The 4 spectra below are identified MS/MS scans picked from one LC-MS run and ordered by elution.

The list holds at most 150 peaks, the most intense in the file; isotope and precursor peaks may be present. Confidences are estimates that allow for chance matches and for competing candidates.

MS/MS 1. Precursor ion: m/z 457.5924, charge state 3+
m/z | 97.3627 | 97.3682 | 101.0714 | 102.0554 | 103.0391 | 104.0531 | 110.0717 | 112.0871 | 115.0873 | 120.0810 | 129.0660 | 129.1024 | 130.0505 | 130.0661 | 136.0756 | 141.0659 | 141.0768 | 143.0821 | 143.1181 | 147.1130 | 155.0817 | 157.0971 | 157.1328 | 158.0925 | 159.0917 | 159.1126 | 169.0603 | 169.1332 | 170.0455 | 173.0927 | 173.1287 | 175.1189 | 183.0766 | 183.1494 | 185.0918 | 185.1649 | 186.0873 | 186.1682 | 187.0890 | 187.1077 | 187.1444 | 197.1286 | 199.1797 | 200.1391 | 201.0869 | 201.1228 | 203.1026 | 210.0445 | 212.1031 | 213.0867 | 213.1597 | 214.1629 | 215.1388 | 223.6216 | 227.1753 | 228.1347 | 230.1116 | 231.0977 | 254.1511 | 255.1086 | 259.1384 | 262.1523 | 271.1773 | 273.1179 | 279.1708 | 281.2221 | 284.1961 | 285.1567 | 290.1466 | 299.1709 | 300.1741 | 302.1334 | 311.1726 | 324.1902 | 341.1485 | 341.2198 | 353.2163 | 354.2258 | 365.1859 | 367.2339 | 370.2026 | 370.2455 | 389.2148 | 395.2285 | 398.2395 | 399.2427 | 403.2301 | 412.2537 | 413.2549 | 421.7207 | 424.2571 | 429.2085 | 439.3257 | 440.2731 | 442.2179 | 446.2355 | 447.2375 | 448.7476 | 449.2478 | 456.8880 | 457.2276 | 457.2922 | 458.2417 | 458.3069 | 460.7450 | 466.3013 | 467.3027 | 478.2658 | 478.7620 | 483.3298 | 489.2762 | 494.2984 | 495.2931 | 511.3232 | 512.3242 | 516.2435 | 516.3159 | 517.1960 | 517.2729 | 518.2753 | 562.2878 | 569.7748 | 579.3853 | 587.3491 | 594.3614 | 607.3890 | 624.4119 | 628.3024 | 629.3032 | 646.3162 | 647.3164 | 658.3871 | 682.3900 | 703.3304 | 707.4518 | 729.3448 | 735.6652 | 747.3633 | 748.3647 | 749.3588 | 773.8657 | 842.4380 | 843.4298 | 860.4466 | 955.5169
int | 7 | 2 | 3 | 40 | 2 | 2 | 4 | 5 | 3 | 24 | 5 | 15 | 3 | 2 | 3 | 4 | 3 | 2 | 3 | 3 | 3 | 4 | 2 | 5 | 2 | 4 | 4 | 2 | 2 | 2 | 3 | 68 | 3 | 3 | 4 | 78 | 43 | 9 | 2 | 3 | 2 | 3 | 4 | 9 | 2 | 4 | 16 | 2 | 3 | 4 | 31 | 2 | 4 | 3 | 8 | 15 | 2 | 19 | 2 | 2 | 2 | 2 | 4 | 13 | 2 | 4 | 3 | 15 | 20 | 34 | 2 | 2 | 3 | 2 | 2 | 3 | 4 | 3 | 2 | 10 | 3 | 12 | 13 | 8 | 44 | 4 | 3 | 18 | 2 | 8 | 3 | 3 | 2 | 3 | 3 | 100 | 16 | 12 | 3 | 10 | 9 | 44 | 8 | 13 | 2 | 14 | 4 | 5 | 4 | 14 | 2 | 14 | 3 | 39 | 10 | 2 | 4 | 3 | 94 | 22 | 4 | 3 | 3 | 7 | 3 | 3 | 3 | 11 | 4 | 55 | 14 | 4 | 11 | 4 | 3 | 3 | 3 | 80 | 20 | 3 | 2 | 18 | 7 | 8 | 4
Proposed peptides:
  LVANLLTEAGVDR [confident]
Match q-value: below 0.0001; Taxon: Paracoccus denitrificans; Observed mass: 1369.755 Da; Order not fixed by the main ion series: L1-V2
Peak labels: internal-AG-28 = 101.07, E immonium = 102.06, R-17 immonium = 112.09, internal-AG = 129.07, internal-GV-28 = 129.10, internal-GV = 157.10, y1-17 = 158.09, internal-EA-28 = 173.09, y1 = 175.12, internal-EA-18 = 183.08, a2 = 185.16, internal-AN = 186.09, a2 isotope = 186.17, internal-AN isotope = 187.09, internal-LT-28 = 187.14, internal-LT-18 = 197.13, internal-LL-28 = 199.18, internal-NL-28 = 200.14, internal-EA = 201.09, internal-TE-28 = 203.10, internal-TE-18 = 213.09, b2 = 213.16, b2 isotope = 214.16, internal-LT = 215.14, y4(2+) = 223.62, internal-LL = 227.18, internal-NL = 228.13, internal-TE = 231.10, y5(2+) = 259.14, y2-17 = 273.12, b3 = 284.20, internal-VAN = 285.16, y2 = 290.15, internal-ANL = 299.17, internal-ANL isotope = 300.17, internal-TEA = 302.13, internal-NLL = 341.22, a4 = 370.25, y3 = 389.21, b4 = 398.24, b4 isotope = 399.24, internal-ANLL = 412.25, internal-ANLL isotope = 413.25, y8-18(2+) = 421.72, y4-17 = 429.21, y4 = 446.24, y4 isotope = 447.24, y9-18(2+) = 478.27, a5 = 483.33, b5-17 = 494.30, b5 = 511.32, b5 isotope = 512.32, y5 = 517.27, y5 isotope = 518.28, b6 = 624.41, y6-18 = 628.30, y6-18 isotope = 629.30, y6 = 646.32, y6 isotope = 647.32, b7-18 = 707.45, y7 = 747.36, y7 isotope = 748.36, y8-18 = 842.44, y8 = 860.45, y9-18 = 955.52

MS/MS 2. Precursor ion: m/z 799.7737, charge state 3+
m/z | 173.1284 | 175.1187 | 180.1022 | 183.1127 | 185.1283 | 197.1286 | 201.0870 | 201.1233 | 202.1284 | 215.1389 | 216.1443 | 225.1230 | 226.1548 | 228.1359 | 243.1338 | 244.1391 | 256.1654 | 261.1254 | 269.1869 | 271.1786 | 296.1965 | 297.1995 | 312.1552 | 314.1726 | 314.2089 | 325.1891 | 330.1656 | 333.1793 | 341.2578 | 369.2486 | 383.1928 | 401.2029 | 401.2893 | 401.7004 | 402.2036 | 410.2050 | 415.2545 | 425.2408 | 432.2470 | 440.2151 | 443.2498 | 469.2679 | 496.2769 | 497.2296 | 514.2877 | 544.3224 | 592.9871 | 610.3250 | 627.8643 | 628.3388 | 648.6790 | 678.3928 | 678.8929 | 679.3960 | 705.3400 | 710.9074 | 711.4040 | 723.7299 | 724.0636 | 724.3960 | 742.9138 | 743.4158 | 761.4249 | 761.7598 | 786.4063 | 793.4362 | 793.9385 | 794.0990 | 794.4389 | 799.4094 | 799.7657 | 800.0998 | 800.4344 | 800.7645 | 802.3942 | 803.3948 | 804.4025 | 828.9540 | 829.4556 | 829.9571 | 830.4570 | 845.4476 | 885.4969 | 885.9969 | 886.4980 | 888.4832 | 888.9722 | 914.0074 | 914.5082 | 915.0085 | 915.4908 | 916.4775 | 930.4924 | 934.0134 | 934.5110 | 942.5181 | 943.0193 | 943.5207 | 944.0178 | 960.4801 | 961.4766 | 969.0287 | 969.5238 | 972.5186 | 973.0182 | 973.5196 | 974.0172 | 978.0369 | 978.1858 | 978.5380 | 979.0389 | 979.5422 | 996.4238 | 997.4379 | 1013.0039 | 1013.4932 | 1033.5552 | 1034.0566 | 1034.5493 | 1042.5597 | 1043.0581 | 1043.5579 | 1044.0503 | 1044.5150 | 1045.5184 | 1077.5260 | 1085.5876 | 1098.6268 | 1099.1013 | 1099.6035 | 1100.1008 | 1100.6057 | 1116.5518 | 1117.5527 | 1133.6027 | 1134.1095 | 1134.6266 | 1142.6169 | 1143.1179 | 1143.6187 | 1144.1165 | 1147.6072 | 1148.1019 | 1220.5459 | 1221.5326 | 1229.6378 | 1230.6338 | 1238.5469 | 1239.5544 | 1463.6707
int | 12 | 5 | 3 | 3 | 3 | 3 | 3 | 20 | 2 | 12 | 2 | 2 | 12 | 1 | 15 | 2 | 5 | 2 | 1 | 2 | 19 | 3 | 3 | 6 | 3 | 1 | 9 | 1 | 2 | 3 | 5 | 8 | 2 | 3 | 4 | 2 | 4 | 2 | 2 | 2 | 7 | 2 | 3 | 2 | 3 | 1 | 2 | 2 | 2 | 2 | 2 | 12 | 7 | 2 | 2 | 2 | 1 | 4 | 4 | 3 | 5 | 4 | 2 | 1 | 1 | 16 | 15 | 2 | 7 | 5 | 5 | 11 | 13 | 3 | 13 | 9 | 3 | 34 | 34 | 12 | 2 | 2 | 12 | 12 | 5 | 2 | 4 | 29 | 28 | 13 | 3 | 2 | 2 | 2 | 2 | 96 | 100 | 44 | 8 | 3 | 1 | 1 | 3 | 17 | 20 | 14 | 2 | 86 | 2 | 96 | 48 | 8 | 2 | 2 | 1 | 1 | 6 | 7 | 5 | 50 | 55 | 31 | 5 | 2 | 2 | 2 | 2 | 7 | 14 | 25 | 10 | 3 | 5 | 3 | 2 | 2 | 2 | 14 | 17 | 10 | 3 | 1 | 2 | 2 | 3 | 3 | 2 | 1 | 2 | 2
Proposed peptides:
  LSLEAGGLATETRPSASLVQQIR [confident]
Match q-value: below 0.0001; Taxon: Paracoccus denitrificans; Observed mass: 2396.299 Da; Order not fixed by the main ion series: P14-V19, Q20-I22
Peak labels: a2 = 173.13, y1 = 175.12, b2-18 = 183.11, internal-LA = 185.13, internal-EA = 201.09, b2 = 201.12, b2 isotope = 202.13, internal-LE-28 = 215.14, internal-LE-28 isotope = 216.14, internal-LE-18 = 225.12, internal-VQ = 228.14, internal-LE = 243.13, internal-LE isotope = 244.14, y2-17 = 271.18, b3-18 = 296.20, b3-18 isotope = 297.20, internal-SLE-18 = 312.16, internal-LEA = 314.17, b3 = 314.21, internal-SLE = 330.17, internal-SLEA = 401.20, internal-SLEA isotope = 402.20, a4 = 415.25, b4-18 = 425.24, b4 = 443.25, b5-18 = 496.28, b5 = 514.29, y4 = 544.32, b7-18 = 610.33, y11(2+) = 627.86, y12(2+) = 678.39, y12(2+) isotope = 678.89, y12(2+) 2nd isotope = 679.40, y13(2+) = 742.91, y13(2+) isotope = 743.42, y14(2+) = 793.44, y14(2+) isotope = 793.94, precursor-17(3+) = 794.10, y14(2+) 2nd isotope = 794.44, y15(2+) = 828.95, y15(2+) isotope = 829.46, y15(2+) 2nd isotope = 829.96, y15(2+) 3rd isotope = 830.46, y16(2+) = 885.50, y16(2+) isotope = 886.00, y16(2+) 2nd isotope = 886.50, y17(2+) = 914.01, y17(2+) isotope = 914.51, y17(2+) 2nd isotope = 915.01, y18-17(2+) = 934.01, y18-17(2+) isotope = 934.51, y18(2+) = 942.52, y18(2+) isotope = 943.02, y18(2+) 2nd isotope = 943.52, y18(2+) 3rd isotope = 944.02, y19-18(2+) = 969.03, y19-17(2+) = 969.52, y19(2+) = 978.04, y19(2+) isotope = 978.54, y19(2+) 2nd isotope = 979.04, y19(2+) 3rd isotope = 979.54, y20-18(2+) = 1033.56, y20-18(2+) isotope = 1034.06, y20-18(2+) 2nd isotope = 1034.55, y10 = 1098.63, y21(2+) = 1099.10, y21(2+) isotope = 1099.60, y21(2+) 2nd isotope = 1100.10, y21(2+) 3rd isotope = 1100.61, y22-18(2+) = 1133.60, y22-18(2+) isotope = 1134.11, y22(2+) = 1142.62, y22(2+) isotope = 1143.12, y22(2+) 2nd isotope = 1143.62, y22(2+) 3rd isotope = 1144.12

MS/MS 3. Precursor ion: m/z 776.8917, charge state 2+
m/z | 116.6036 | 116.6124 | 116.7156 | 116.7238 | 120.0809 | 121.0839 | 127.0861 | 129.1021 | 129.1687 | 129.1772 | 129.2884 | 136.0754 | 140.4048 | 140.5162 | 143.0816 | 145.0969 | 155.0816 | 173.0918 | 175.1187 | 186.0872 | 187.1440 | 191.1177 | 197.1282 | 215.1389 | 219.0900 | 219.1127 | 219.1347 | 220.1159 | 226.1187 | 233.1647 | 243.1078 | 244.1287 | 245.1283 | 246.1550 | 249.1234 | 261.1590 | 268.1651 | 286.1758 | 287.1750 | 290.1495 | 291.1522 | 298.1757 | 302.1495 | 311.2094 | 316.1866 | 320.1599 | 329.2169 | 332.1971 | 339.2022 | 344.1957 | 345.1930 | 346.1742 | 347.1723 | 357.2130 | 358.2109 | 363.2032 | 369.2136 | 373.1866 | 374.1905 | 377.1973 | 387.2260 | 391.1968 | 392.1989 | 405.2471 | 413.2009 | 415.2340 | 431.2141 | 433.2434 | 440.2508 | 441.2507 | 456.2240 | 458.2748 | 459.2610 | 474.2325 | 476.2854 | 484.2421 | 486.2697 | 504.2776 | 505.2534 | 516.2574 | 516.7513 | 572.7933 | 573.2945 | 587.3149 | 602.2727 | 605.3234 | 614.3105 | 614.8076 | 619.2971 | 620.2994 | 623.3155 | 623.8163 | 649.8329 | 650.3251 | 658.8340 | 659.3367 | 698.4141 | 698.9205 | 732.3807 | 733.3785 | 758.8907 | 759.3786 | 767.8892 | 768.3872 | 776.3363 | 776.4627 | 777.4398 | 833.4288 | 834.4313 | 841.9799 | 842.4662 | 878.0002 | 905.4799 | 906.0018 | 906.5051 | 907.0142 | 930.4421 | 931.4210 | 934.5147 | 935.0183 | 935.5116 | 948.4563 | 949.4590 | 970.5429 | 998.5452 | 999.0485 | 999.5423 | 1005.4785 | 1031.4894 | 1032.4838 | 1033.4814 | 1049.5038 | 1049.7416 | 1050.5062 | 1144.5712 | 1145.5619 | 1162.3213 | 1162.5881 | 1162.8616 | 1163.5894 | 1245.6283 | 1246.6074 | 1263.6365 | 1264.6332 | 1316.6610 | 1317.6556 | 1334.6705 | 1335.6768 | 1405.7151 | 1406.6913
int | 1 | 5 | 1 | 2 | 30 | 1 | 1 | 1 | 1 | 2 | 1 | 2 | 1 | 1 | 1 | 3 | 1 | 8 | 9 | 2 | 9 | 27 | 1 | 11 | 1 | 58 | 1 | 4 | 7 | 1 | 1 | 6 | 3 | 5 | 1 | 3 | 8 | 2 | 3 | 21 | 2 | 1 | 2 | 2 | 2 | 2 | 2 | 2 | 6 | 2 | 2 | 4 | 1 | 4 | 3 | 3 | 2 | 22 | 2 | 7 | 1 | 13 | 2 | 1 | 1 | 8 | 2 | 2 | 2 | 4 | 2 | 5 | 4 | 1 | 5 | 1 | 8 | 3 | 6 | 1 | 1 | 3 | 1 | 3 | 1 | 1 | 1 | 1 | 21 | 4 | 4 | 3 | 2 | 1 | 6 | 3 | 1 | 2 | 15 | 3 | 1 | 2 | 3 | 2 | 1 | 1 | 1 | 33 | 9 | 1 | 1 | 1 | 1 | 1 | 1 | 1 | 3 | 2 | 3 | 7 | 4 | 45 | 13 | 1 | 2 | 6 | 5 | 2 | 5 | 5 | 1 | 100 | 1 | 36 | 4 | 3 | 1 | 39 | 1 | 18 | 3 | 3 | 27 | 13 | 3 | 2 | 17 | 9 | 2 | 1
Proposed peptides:
  FAATLTDTLNQMAR [confident]
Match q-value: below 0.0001; Taxon: Paracoccus denitrificans; Observed mass: 1551.769 Da; Order not fixed by the main ion series: none
Peak labels: F immonium = 120.08, F immonium isotope = 121.08, internal-AA = 143.08, internal-AT-28 = 145.10, internal-AT-18 = 155.08, internal-AT = 173.09, y1 = 175.12, internal-TL-28 = 187.14, a2 = 191.12, internal-TL-18 = 197.13, internal-TL = 215.14, b2 = 219.11, b2 isotope = 220.12, internal-AAT-18 = 226.12, internal-NQ = 243.11, internal-AAT = 244.13, y2 = 246.16, internal-ATL-18 = 268.17, internal-ATL = 286.18, b3 = 290.15, b3 isotope = 291.15, internal-TLT-18 = 298.18, internal-TLT = 316.19, internal-AATL = 357.21, a4 = 363.20, b4-18 = 373.19, b4-18 isotope = 374.19, y3 = 377.20, internal-ATLT = 387.23, b4 = 391.20, b4 isotope = 392.20, internal-TLTD = 431.21, a5 = 476.29, b5-18 = 486.27, b5 = 504.28, y4 = 505.25, y10-18(2+) = 572.79, y10-18(2+) isotope = 573.29, b6-18 = 587.31, y5-17 = 602.27, b6 = 605.32, y5 = 619.30, y5 isotope = 620.30, y11-18(2+) = 623.32, y11-18(2+) isotope = 623.82, y12-18(2+) = 658.83, y12-18(2+) isotope = 659.34, y6 = 732.38, y6 isotope = 733.38, precursor-18(2+) = 767.89, precursor-18(2+) isotope = 768.39, y7 = 833.43, y7 isotope = 834.43, y8-18 = 930.44, y8-17 = 931.42, y8 = 948.46, y8 isotope = 949.46, y9 = 1049.50, y9 isotope = 1050.51, y10-18 = 1144.57, y10 = 1162.59, y10 isotope = 1163.59, y11-18 = 1245.63, y11-17 = 1246.61, y11 = 1263.64, y11 isotope = 1264.63, y12-18 = 1316.66, y12-18 isotope = 1317.66, y12 = 1334.67, y12 isotope = 1335.68, y13 = 1405.72

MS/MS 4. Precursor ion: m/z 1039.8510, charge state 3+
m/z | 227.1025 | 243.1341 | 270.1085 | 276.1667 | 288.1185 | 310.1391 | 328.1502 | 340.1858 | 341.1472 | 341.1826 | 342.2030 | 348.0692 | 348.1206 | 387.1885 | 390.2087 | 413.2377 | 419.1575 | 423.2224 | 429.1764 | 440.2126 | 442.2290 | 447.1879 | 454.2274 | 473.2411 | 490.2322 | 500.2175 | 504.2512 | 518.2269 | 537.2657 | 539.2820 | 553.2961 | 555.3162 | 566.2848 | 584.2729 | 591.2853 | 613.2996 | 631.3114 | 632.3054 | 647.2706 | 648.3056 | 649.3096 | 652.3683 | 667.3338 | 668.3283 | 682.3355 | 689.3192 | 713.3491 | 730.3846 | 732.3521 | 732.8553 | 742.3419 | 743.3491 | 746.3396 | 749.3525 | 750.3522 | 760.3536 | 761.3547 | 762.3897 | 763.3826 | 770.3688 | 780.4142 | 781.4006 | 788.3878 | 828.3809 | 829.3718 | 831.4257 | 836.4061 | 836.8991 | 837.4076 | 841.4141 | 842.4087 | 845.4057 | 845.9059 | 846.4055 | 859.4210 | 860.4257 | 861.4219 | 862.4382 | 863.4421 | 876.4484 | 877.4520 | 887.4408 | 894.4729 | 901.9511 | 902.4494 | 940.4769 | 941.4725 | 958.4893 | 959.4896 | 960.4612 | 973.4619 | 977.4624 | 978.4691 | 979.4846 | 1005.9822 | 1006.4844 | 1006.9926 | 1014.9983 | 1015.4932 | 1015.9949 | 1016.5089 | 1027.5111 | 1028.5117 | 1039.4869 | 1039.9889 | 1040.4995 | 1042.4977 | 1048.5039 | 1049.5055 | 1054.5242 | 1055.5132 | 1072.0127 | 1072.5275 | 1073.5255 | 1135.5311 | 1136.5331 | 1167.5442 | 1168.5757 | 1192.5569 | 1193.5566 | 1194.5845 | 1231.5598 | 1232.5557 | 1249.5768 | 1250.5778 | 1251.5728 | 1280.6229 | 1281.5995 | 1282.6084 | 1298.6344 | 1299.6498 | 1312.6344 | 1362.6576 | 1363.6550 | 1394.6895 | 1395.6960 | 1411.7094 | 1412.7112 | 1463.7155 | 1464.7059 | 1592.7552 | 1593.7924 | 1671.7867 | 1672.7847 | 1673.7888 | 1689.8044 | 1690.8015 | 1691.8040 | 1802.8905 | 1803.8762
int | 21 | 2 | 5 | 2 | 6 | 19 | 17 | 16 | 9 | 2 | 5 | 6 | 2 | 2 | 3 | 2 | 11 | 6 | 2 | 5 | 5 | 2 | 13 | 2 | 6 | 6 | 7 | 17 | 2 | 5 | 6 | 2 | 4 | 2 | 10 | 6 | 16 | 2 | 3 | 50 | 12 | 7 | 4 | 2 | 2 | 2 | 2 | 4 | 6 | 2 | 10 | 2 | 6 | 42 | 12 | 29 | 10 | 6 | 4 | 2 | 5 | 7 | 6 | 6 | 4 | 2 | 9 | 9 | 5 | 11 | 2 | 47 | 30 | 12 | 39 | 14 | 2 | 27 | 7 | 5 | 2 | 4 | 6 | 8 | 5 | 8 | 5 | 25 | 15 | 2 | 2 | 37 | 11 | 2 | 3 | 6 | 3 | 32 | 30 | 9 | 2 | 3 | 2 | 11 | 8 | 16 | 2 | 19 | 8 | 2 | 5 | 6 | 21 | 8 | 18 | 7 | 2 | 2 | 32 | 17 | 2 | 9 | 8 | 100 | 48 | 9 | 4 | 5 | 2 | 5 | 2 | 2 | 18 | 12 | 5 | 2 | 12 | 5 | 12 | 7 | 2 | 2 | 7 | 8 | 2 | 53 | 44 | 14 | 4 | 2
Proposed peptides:
  KASEMALEVVNATLPNTVGGSADLTGSNNTR [fairly confident]
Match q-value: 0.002; Taxon: Paracoccus denitrificans; Observed mass: 3116.531 Da; Order not fixed by the main ion series: K1-T13, L14-V18, T30-R31
Peak labels: internal-ASE-18 = 270.11, y2 = 276.17, internal-ASE = 288.12, internal-LEV = 342.20, internal-SEM = 348.12, internal-SADL = 387.19, y3 = 390.21, internal-ALEV = 413.24, internal-ASEM = 419.16, internal-EVVN = 442.23, y4 = 504.25, y5 = 591.29, y6 = 648.31, y6 isotope = 649.31, y7 = 749.35, y7 isotope = 750.35, y8-17 = 845.41, y8-17 isotope = 846.41, y8 = 862.44, y8 isotope = 863.44, b17-18(2+) = 876.45, y18(2+) = 887.44, y9 = 977.46, y9 isotope = 978.47, y10 = 1048.50, y10 isotope = 1049.51, y11 = 1135.53, y11 isotope = 1136.53, y12 = 1192.56, y12 isotope = 1193.56, y13-18 = 1231.56, y13-18 isotope = 1232.56, y13 = 1249.58, y13 isotope = 1250.58, y13 2nd isotope = 1251.57, b30-17(2+) = 1463.72

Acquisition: Sample from Paracoccus denitrificans SD1. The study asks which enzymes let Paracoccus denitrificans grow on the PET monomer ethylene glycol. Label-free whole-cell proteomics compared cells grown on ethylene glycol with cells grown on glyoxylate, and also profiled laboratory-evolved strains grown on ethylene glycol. Conditions of this sample: material: cells. The proteins underwent trypsin digestion. The fragmentation method was HCD, and the measurements were made on Orbitrap Exploris 480.